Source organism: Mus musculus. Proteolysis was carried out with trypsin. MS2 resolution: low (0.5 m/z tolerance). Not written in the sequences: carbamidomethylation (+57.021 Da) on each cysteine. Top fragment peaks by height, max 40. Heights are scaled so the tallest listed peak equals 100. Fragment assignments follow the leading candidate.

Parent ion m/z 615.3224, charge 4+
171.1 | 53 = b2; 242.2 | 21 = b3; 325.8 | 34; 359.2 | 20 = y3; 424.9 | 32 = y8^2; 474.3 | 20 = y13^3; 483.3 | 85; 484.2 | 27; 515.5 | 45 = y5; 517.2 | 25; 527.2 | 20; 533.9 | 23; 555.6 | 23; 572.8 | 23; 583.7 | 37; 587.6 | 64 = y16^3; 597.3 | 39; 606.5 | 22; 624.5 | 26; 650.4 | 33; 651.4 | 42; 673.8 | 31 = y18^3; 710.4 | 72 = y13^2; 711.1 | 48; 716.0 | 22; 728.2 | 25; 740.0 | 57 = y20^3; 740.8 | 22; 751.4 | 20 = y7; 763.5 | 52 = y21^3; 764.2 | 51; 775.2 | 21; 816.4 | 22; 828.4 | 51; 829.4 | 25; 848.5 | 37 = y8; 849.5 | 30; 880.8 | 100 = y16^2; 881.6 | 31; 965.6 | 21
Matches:
1. AVAAQEEPDKEGKEKPHVGVSPR - 99%
PTMs: none
Monoisotopic mass: 2457.2612 Da
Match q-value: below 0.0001
Protein match: Lysine-specific demethylase 9 (Rsbn1, Q80T69)
Residues: 60-82
Organism: Mus musculus
Observed mass: 2457.260 Da
Order not shown by the fragments: A1-V2, A4-Q5, P8-K10, E11-K15, H17-V18, G19-V20, S21-R23